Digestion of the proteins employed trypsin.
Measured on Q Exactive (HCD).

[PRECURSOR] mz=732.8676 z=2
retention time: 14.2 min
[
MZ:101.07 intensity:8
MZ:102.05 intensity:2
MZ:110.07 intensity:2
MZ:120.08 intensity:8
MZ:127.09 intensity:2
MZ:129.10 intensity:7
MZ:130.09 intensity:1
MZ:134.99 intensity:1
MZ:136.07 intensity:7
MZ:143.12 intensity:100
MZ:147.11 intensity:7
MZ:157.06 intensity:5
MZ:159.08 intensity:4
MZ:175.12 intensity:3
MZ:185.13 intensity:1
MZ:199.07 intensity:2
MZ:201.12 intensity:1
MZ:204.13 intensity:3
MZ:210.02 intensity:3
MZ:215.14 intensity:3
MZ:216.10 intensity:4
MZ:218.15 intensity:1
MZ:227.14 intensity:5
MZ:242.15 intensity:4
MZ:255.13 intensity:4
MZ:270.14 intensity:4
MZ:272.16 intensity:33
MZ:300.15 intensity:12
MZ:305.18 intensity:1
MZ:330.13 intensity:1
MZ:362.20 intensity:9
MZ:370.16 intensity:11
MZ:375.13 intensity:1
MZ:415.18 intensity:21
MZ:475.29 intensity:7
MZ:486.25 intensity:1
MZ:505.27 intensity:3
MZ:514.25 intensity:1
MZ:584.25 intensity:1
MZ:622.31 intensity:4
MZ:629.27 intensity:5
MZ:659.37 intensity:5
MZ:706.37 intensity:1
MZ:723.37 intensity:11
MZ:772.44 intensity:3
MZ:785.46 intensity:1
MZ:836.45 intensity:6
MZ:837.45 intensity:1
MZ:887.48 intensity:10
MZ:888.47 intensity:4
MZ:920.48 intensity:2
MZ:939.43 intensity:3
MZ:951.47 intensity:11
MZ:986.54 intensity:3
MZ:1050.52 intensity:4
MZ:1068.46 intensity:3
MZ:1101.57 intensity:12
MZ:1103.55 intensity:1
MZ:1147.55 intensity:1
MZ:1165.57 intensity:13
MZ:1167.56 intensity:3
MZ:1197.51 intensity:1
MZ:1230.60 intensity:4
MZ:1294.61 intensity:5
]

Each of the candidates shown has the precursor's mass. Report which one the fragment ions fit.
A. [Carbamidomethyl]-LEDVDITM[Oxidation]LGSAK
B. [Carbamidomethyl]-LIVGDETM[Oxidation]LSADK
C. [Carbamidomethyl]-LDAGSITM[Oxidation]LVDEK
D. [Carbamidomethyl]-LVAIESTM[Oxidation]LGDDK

A
Series b and y, matched ions: 15 for A, 2 for B, 2 for C and 2 for D.

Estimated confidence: good, 85%
Explained peaks: imm E = 102.05; y1-H2O = 129.10; y1-NH3 = 130.09; a1 = 143.12; y1 = 147.11; internal-SA = 159.08; y2-NH3 = 201.12; internal-IT = 215.14; internal-GSA = 216.10; y2 = 218.15; a2 = 272.16; b2 = 300.15; y3 = 305.18; internal-DVD = 330.13; y4 = 362.20; b3 = 415.18; y5 = 475.29; a4 = 486.25; b4 = 514.25; y6 = 622.31; b5 = 629.27; y7-CH4SO = 659.37; y7 = 723.37; y8 = 836.45; y9-CH4SO = 887.48; y9 = 951.47; y10-CH4SO = 986.54; y11-CH4SO = 1101.57; y11-H2O = 1147.55; y11 = 1165.57; y12 = 1294.61